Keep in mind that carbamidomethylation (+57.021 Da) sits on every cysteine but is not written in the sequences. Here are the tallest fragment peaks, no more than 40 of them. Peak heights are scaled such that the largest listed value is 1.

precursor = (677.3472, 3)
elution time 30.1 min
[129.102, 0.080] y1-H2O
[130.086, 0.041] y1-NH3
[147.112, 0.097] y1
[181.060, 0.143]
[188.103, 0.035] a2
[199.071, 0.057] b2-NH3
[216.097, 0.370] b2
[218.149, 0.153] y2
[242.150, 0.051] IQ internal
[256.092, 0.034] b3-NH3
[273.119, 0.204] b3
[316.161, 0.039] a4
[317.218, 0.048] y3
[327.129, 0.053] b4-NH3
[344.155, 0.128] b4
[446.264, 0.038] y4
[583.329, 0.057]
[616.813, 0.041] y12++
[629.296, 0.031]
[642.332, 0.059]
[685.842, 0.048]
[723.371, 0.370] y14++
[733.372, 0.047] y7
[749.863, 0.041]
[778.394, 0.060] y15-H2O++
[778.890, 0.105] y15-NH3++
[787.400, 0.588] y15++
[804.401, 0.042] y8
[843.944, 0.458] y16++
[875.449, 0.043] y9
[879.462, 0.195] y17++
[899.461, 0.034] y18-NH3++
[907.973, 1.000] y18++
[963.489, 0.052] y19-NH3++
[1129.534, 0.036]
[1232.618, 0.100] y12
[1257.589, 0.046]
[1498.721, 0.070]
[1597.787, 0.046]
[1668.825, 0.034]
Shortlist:
* SQGAIQGRPPYAASAEEVAK (0.99)
PTMs: none | Chemical formula: C87H140N26O30 | Matched intensity: 88% | Cleavages seen: 13 of 19 | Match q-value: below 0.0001 | From protein: Constitutive coactivator of PPAR-gamma-like protein 1 (FAM120A, Q6A0A9) | Species: Mus musculus | Order taken from the database: S1-Q2, G7-R8, P9-Y11, S14-E16

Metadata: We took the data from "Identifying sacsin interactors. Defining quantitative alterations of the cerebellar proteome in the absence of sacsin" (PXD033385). Species listed for the study: Homo sapiens and Mus musculus. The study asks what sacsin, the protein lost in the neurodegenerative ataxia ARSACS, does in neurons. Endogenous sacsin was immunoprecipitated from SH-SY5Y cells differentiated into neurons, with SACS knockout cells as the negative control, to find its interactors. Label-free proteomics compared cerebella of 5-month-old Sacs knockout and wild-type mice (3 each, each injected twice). The enzyme used for digestion was trypsin. Spectra were acquired by HCD fragmentation.